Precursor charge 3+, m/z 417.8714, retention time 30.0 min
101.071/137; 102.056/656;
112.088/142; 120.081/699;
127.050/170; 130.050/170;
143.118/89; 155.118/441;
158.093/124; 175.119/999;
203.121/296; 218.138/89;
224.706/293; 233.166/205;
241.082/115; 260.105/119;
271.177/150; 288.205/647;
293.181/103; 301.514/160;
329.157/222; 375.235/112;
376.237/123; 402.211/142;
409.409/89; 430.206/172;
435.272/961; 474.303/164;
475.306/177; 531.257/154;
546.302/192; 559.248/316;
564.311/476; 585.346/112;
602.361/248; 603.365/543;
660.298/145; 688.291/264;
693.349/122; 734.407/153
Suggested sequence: GDRTEEEFLR, 99%
Modifications: none
Molecular formula: C52H82N16O20
Calculated monoisotopic mass: 1250.5891 Da
Precursor error: +2.6 ppm
Cleavages seen: 7 of 9
Observed mass: 1250.592 Da
Ions assigned:
  175.119 y1
  435.272 y3
  120.081 immonium F
  102.056 immonium E
  288.205 y2
  564.311 y4
  559.248 b5
  688.291 b6
  329.157 b3
  546.302 y4-H2O
  430.206 b4
  531.257 a5
  271.177 y2-NH3
  660.298 a6
  112.088 immonium R-NH3
  402.211 a4
  158.093 y1-NH3
  693.349 y5
  218.138 y3^2

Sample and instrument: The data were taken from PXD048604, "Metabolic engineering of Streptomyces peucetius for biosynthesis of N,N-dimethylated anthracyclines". This one is from Streptomyces peucetius subsp. caesius. Proteolysis: trypsin. Spectra were recorded on Q Exactive HF using HCD fragmentation.